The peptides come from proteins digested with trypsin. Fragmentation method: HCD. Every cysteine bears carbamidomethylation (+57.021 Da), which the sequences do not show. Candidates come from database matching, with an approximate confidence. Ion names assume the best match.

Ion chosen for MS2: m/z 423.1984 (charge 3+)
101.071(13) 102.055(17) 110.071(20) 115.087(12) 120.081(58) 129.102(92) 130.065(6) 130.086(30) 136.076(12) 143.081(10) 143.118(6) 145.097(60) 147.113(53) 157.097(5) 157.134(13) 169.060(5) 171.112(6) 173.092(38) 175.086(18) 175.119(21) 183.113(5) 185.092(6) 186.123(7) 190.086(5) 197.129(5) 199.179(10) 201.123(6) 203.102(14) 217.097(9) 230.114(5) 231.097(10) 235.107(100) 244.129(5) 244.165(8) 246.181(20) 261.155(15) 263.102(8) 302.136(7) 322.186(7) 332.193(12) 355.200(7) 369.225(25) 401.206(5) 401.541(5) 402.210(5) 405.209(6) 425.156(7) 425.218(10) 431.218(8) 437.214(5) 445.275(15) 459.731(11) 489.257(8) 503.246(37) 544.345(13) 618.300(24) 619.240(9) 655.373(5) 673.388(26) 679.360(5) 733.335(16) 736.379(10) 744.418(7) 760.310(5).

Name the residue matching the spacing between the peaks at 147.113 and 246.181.
Spacing 99.068 -> valine (V), residue mass 99.068.

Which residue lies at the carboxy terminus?
That is lysine (K).

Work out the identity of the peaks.
147.11 (y1); 246.18 (y2); 733.34 (y6); 431.22 (y7++); 459.73 (y8++); 503.25 (y9++); 263.10 (b2); 129.10 (y1-H2O); 130.09 (y1-NH3); 235.11 (a2); 102.06 (Imm-E); 120.08 (Imm-F)

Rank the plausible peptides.
DFSGKDNEEVK
Match confidence: 99%
Probable second peptide in the scan: TAEVLANK [z=2] - 173.09 (b2); 261.16 (y2); 302.14 (b3); 332.19 (y3); 401.21 (b4); 445.28 (y4); 544.35 (y5); 673.39 (y6)